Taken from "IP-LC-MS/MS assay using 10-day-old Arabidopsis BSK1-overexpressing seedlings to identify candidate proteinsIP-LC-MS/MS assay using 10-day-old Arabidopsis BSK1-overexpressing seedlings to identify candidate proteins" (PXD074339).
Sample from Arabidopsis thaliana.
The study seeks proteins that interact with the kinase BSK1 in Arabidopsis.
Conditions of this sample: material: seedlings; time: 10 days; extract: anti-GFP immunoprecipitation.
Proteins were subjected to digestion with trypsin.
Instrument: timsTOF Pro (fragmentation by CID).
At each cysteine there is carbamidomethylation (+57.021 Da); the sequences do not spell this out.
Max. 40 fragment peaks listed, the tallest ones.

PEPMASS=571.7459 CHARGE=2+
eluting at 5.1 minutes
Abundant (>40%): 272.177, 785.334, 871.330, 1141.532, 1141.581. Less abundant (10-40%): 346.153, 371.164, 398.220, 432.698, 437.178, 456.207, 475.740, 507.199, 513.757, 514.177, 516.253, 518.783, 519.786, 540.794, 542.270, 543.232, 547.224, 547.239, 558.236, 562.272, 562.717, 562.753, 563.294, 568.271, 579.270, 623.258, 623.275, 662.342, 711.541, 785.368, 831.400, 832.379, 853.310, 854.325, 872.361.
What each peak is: -
Proposed sequence: unknown
Neutral mass: 1141.477 Da